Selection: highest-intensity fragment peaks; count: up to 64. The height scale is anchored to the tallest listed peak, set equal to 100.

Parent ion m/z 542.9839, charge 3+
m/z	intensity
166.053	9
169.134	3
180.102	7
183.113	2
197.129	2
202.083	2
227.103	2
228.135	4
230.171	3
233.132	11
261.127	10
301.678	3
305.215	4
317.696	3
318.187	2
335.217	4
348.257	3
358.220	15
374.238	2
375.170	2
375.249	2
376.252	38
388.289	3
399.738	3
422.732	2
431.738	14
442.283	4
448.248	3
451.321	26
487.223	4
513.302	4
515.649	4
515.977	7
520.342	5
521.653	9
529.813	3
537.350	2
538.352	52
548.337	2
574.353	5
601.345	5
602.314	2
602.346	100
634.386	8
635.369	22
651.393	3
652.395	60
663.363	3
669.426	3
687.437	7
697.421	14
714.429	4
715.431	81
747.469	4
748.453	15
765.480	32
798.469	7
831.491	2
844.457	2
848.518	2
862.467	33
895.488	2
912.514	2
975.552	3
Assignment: [TMTpro]-APEIM[Oxidation]LNSK[TMTpro] (secure, 99%)
Calculated monoisotopic mass: 1625.9308 Da; Error: -0.6 ppm; Bonds covered: 7 of 8; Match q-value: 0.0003; Observed mass: 1625.930 Da; Stretches of unproven order: P2-E3
Fragment ions: 451.321 y1 +K[TMTpro], 538.352 y2 +S, 652.395 y3 +N, 765.480 y4 +L, 912.514 y5 +M[Oxidation], 513.302 y6 2+ +I, 376.252 b1 +[TMTpro]-A, 602.346 b3 +PE, 715.431 b4 +I, 862.467 b5 +M[Oxidation], 975.552 b6 +L, 520.342 y2-H2O, 634.386 y3-H2O, 635.369 y3-NH3, 317.696 y3-H2O 2+, 318.187 y3-NH3 2+, 747.469 y4-H2O, 748.453 y4-NH3, 374.238 y4-H2O 2+, 848.518 y5-CH4SO, 895.488 y5-NH3, 448.248 y5-NH3 2+, 697.421 b4-H2O, 798.469 b5-CH4SO, 844.457 b5-H2O, 348.257 a1, 574.353 a3, 687.437 a4, 521.653 p-CH4SO 3+, 202.083 NS internal, 227.103 PE internal, 228.135 LN internal, 233.132 IM[Oxidation]-CO internal, 261.127 IM[Oxidation] internal, 375.170 M[Oxidation]LN internal, 487.223 PEIM[Oxidation] internal, 305.215 intact tag

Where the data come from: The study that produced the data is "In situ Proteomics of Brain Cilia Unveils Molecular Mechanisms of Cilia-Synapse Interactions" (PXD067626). The specimen is from Mus musculus. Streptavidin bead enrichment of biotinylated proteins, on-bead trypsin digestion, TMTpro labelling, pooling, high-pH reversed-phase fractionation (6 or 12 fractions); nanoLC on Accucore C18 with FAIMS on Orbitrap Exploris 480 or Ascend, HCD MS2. Sample conditions: extract: streptavidin-enriched biotinylated proteins; fraction: fraction 7. Proteins were cut into peptides with trypsin. The peptide ions were fragmented by HCD.